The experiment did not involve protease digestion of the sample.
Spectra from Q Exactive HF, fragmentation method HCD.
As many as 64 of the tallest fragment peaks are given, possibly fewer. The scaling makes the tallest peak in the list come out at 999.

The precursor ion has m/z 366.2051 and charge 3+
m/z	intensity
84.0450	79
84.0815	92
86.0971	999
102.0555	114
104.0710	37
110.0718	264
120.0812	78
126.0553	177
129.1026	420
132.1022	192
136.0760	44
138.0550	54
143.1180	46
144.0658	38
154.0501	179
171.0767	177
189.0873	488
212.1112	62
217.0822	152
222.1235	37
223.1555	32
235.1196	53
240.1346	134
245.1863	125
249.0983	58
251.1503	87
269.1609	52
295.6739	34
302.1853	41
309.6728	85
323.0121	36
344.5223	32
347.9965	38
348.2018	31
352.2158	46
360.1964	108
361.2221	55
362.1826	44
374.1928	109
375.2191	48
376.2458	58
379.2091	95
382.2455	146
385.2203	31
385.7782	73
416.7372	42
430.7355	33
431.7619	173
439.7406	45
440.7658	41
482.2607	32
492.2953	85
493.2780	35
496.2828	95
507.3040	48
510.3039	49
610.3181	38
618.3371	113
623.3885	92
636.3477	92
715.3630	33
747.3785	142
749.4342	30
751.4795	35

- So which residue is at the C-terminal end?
  L/I (leucine or isoleucine).

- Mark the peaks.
  132.1022: y1; 245.1863: y2; 382.2455: y3; 510.3039: y4; 623.3885: y5; 751.4795: y6; 376.2458: y6^2; 440.7658: y7^2; 217.0822: b2; 715.3630: b6; 492.2953: y4-H2O; 493.2780: y4-NH3; 431.7619: y7-H2O^2; 496.2828: y8-H2O^2; 189.0873: a2; 223.1555: HL-CO internal; 251.1503: HL internal; 379.2091: LQH internal; 507.3040: KLQH internal; 84.0450: imm E-H2O; 84.0815: imm K-NH3; 86.0971: imm L/I; 102.0555: imm E; 110.0718: imm H

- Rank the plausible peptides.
  * SEEKLQHLL (prob. 99%)

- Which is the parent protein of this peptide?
  HMG domain-containing protein 3 (HMGXB3, Q12766), residues 1007 to 1015.